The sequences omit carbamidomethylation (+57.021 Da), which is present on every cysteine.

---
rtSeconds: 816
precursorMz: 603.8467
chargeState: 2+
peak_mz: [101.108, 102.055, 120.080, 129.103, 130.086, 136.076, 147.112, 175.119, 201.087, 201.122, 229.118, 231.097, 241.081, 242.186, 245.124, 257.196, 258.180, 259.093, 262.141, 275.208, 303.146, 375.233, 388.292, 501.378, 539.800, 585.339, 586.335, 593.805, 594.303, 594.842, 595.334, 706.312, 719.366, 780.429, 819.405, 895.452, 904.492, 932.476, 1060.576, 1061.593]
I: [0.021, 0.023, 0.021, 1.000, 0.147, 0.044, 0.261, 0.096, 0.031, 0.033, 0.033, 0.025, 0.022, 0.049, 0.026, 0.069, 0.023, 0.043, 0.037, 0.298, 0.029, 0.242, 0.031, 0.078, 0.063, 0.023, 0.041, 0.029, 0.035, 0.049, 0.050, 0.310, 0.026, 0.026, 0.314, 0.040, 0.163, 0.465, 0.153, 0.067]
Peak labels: Imm-K 101.108 | Imm-E 102.055 | y1-H2O 129.103 | y1-NH3 130.086 | Imm-Y 136.076 | y1 147.112 | internal EA 201.087 | internal DL-CO 201.122 | internal DL 229.118 | internal IK 242.186 | y2-H2O 257.196 | y2-NH3 258.180 | y2 275.208 | b2-NH3 303.146 | y3 388.292 | y4 501.378 | precursor-H2O²⁺ 594.842 | precursor-NH3²⁺ 595.334 | b6 706.312 | b7 819.405 | a8 904.492 | b8 932.476 | b9 1060.576
Peptide matches:
* YREAADLIKK | probable
PTMs: none
Chemical formula: C54H91N15O16
Backbone bonds with an ion: 4 of 9
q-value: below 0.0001
Precursor neutral mass: 1205.679 Da

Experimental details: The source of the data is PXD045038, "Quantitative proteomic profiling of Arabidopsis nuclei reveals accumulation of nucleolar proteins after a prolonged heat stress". The sample is from Arabidopsis thaliana. Sample conditions: strain: Col-0; material: seedling nuclei; time: 15-day-old seedlings; medium: MS medium with 1% sucrose; extract: nuclear protein extract. Proteins were proteolysed with trypsin. The instrument was Q Exactive Plus.